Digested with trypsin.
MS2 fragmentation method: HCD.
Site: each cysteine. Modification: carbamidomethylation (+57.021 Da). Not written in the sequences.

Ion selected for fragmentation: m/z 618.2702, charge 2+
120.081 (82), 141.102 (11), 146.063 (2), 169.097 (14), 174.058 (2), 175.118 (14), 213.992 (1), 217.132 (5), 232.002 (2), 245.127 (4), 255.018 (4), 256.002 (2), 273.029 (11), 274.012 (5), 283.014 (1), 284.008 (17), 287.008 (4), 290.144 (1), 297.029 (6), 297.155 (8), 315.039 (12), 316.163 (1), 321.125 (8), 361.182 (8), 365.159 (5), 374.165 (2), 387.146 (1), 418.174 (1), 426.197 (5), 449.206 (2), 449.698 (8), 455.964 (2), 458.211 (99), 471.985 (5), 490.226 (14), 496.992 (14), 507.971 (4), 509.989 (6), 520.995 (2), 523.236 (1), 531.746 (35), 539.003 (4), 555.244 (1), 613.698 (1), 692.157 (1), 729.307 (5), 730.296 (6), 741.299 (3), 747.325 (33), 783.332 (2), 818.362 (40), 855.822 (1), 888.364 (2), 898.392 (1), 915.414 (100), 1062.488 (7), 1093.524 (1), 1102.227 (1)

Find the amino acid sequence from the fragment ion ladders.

The 2+ precursor at m/z 618.2702 corresponds to a neutral mass of 1234.526 Da.

y ions: C-terminus first, starting mass water plus a proton (19.018):
y1 175.118: +156.100 = R
y2 290.144: +115.026 = D
y3 361.182: +71.038 = A
y4 490.226: +129.044 = E
y6 747.325: +257.099 = possibly A + W, or C(+57.02) + P, or E + Q (order not shown)
y7 818.362: +71.037 = A
y8 915.414: +97.052 = P
y9 1062.488: +147.074 = F
Intact peptide (MH+) less the final y ion: 173.05 = M with the terminal +42.01

The b series goes from the N-terminus, and its starting value is a proton (1.007):
b1 174.058: +173.051 = M with the terminal +42.01
b2 321.125: +147.067 = F
b3 418.174: +97.049 = P

Result: [+42.0106]-MFPA(257.099 Da)EADR, incomplete where a mass is shown.

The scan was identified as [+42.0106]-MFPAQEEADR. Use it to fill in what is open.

257.099: QE, 257.101 by calculation
The peptide's calculated mass is 1234.529 Da.

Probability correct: 0.99
Peak identities: 120.08 -> imm F, 141.10 -> internal-PA-CO, 146.06 -> a1, 169.10 -> internal-PA, 174.06 -> b1, 175.12 -> y1, 217.13 -> internal-FP-CO, 245.13 -> internal-FP, 290.14 -> y2, 297.16 -> internal-PAQ, 316.16 -> internal-FPA, 321.13 -> b2, 361.18 -> y3, 365.16 -> y6-H2O²⁺, 374.17 -> y6²⁺, 418.17 -> b3, 426.20 -> internal-PAQE, 449.21 -> y8-H2O²⁺, 449.70 -> y8-NH3²⁺, 458.21 -> y8²⁺, 490.23 -> y4, 523.24 -> y9-NH3²⁺, 531.75 -> y9²⁺, 729.31 -> y6-H2O, 730.30 -> y6-NH3, 747.33 -> y6, 818.36 -> y7, 898.39 -> y8-NH3, 915.41 -> y8, 1062.49 -> y9